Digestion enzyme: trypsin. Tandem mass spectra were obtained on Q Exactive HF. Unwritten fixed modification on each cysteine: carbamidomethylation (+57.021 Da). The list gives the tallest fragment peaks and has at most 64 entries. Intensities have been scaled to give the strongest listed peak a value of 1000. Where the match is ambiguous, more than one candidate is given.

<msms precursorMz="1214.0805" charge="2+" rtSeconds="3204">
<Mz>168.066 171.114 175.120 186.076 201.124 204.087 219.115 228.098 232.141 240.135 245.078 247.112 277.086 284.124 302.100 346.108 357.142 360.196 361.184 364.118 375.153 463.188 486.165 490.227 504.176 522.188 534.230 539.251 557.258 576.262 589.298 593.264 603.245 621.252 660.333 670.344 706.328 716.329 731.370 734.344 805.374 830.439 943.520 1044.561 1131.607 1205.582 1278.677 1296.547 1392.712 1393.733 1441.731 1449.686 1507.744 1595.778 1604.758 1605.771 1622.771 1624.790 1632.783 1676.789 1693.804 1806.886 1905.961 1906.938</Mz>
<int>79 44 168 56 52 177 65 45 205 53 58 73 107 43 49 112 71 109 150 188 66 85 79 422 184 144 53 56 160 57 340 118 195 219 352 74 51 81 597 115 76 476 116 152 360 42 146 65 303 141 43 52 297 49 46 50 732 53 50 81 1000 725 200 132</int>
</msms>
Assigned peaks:
mz,ion
175.12,y1 +R
232.14,y2 +G
361.18,y3 +E
490.23,y4 +E
589.30,y5 +V
660.33,y6 +A
731.37,y7 +A
830.44,y8 +V
943.52,y9 +I
1044.56,y10 +T
1131.61,y11 +S
1278.68,y12 +F
1392.71,y13 +N
1507.74,y14 +D
1622.77,y15 +D
1693.80,y16 +A
1806.89,y17 +L
1905.96,y18 +V
375.15,b4
522.19,b5 +M(+15.99)
621.25,b6 +V
734.34,b7 +L
805.37,b8 +A
1296.55,b12
1604.76,y15-H2O
1676.79,y16-NH3
228.10,b3-H2O
357.14,b4-H2O
504.18,b5-H2O
557.26,b6-CH4SO
603.25,b6-H2O
670.34,b7-CH4SO
716.33,b7-H2O
1632.78,b16-CH4SO
593.26,a6
171.11,int. VA
219.12,int. M(+15.99)V-CO
247.11,int. M(+15.99)V
277.09,int. EM(+15.99)
302.10,int. ADD
346.11,int. SEM(+15.99)-H2O
360.20,int. M(+15.99)VL
364.12,int. SEM(+15.99)
463.19,int. SEM(+15.99)V
1605.77,y15-H2O isotope
Potential peptides:
- SASEM(+15.99)VLADDNFSTIVAAVEEGR, probability 0.99
Formula: C101H163N27O40S
Theoretical neutral mass: 2426.1271 Da
Error: +8.0 ppm
Explained intensity: 88%
Bond coverage: 19 of 22
Observed mass: 2426.146 Da
Residues the ladder does not order: S1-E4